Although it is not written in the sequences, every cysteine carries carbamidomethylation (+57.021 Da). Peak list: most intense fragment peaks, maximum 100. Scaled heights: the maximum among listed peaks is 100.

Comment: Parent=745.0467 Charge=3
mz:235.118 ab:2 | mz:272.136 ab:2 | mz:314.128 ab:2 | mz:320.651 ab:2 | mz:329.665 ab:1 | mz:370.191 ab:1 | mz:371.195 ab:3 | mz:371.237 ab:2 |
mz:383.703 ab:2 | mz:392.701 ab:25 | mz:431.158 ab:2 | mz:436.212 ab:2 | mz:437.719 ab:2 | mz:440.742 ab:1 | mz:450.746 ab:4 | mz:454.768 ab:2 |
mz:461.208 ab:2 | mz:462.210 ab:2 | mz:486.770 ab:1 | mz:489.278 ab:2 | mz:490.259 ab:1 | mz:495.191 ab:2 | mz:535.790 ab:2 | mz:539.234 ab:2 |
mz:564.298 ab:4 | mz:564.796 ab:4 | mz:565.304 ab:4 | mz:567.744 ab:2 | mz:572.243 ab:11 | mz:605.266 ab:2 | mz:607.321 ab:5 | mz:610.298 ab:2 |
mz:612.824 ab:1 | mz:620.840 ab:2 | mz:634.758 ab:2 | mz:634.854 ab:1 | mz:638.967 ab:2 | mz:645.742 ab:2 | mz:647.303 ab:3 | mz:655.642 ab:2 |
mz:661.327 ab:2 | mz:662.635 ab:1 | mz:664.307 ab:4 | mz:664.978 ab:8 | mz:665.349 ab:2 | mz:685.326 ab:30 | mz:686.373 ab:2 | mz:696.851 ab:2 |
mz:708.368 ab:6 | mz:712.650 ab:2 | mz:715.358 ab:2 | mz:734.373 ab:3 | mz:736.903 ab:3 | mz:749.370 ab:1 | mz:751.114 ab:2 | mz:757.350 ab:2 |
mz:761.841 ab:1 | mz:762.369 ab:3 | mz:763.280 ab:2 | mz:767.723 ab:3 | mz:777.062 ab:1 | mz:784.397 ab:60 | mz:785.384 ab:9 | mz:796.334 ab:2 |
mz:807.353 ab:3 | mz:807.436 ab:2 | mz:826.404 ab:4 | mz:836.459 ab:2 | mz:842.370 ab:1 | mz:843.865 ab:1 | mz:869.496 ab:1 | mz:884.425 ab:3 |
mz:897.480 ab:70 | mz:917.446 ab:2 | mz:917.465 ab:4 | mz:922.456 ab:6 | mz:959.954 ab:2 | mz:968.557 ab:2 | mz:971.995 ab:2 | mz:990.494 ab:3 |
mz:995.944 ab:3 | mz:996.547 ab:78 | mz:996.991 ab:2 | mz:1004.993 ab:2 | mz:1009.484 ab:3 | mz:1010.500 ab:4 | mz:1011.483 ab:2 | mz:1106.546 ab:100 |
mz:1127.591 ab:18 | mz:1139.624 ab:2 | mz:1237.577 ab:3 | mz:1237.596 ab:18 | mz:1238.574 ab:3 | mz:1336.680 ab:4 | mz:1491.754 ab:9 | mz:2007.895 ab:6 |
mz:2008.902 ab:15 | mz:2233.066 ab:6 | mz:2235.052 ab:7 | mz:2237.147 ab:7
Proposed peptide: RDGDQIVLVMPSDVTFAVDR
Estimated confidence: 99%
Could also be: nothing close
Calculated mass: 2232.1209 Da
Mass error: -1.2 ppm
Bonds covered: 12 of 19
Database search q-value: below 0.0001
Neutral mass: 2232.118 Da
Assignments: b_2 272.136, b_7^2 392.701, internal-MPSD 431.158, b_9-17^2 490.259, b_10^2 564.298, b_10^2 13C 564.796, b_5 572.243, y_5 607.321, y_11-18^2 610.298, b_11^2 612.824, internal-PSDVTF 647.303, b_6 685.326, y_6 708.368, b_7 784.397, y_7 807.436, b_8 897.480, y_8 922.456, a_9 968.557, b_9 996.547, y_10 1106.546, b_10 1127.591, y_11 1237.596

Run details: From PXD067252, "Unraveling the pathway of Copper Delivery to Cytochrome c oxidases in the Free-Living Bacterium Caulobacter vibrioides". Origin (species): Caulobacter vibrioides NA1000. The sample: strain: NA1000; material: whole cells. Digestion enzyme: trypsin. Tandem mass spectra were obtained on timsTOF Pro.